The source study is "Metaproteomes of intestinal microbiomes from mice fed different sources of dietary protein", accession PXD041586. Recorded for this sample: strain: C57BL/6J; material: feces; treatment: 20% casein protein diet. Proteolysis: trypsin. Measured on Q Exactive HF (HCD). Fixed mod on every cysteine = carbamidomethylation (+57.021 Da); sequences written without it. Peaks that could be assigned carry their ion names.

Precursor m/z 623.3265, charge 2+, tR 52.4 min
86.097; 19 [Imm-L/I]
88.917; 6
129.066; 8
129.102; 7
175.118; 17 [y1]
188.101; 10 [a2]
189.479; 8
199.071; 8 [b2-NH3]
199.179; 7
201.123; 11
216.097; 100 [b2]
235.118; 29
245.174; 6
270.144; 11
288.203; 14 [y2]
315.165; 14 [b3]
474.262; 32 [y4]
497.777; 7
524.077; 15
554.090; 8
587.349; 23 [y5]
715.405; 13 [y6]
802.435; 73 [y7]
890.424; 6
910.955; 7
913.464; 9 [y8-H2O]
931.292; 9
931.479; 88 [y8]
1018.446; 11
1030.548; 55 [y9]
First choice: TNVESQLGEIR (0.99)
Modifications: none
Elemental formula: C51H88N16O20
Calculated mass: 1244.6361 Da
Precursor error: +1.9 ppm
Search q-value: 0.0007